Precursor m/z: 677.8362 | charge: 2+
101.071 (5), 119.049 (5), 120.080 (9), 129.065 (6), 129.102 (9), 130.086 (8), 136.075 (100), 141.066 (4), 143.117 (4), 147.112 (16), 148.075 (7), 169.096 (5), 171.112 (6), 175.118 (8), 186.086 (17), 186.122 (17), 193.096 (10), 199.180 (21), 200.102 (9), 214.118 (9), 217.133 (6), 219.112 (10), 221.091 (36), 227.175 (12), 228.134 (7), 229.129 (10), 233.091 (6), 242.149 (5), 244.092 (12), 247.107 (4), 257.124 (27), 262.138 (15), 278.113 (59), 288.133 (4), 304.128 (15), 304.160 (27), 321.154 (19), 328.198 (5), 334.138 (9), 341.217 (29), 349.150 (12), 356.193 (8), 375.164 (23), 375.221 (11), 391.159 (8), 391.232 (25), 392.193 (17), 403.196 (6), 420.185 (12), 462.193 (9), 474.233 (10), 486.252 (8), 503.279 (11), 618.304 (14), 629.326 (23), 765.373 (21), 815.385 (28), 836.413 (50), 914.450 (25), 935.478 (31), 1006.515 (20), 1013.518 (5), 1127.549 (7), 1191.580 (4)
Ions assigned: {"101.071": "Q immonium", "120.080": "F immonium", "129.065": "internal GA", "129.102": "y1-H2O", "130.086": "y1-NH3", "136.075": "Y immonium", "143.117": "internal AV-CO", "147.112": "y1", "171.112": "internal AV", "186.086": "internal GGA", "193.096": "a2", "200.102": "internal GAA", "219.112": "internal AF", "221.091": "b2", "242.149": "internal QI", "244.092": "internal DQ", "257.124": "internal GGAA", "262.138": "y2", "278.113": "b3", "321.154": "a4", "334.138": "internal AFD", "349.150": "b4", "375.221": "y3", "391.159": "internal FDQ", "392.193": "a5", "420.185": "b5", "462.193": "internal AFDQ", "486.252": "y4-NH3", "503.279": "y4", "618.304": "y5", "765.373": "y6", "836.413": "y7", "935.478": "y8", "1006.515": "y9"}
Interpretation: YGGAAVAFDQIDK
Estimated confidence: 99%
PTMs: none; Chemical formula: C61H91N15O20; Precursor mass error: +1.0 ppm; Backbone bonds with an ion: 11 of 12; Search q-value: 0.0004

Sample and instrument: Digestion: trypsin. Run on Q Exactive. Fragment peaks have been charge-reduced to 1+ wherever their charge could be determined.